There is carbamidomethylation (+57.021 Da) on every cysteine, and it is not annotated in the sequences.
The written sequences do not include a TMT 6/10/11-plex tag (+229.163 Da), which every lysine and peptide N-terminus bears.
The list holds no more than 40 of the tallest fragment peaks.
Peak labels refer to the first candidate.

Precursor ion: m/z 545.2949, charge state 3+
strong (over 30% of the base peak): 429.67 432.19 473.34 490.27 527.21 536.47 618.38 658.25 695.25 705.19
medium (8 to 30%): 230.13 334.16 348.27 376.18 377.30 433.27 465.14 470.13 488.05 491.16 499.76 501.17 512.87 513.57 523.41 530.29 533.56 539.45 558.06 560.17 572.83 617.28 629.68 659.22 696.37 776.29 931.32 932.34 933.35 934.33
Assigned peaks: y1 = 376.18; y2 = 490.27; y3 = 618.38; y4 = 705.19; y5 = 776.29; y6²⁺ = 470.13; b3 = 501.17; b5 = 695.25; b5²⁺ = 348.27; b6²⁺ = 429.67; b7²⁺ = 465.14; b9²⁺ = 572.83; b10²⁺ = 629.68; y10-H2O²⁺ = 658.25; b8-H2O²⁺ = 499.76; b4 or y8-H2O²⁺ = 558.06; parent-H2O³⁺ = 539.45; y1 M+1 = 377.30; y2 M+1 = 491.16; b5 M+1 = 696.37
Proposed peptide: AAEGHYASQNK [high]
Modified residues: only the fixed ones | Molecular formula: C65[13C]8H114N18[15N]2O22 | Monoisotopic mass: 1632.8626 Da | Mass error: +0.2 ppm | From protein: Angiomotin-like protein 1 (AMOTL1, Q8IY63) | Protein positions: 541-551 | Organism: Homo sapiens | Residues whose order the peaks leave open: A1-E3, G4-H5

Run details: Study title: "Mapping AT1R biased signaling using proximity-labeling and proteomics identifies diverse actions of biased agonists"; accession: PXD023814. The material is from Homo sapiens. Experimental condition: material: cells (streptavidin-enriched proximity-labeled proteins); genotype: doxycycline-inducible AT1R-APEX overexpression; extract: biotin-streptavidin enrichment; method: TMT multiplexed labeling, Orbitrap. Proteins were cut into peptides with trypsin. MS2 fragmentation method: CID. Fragment masses are of low resolution, good to about 0.5 m/z.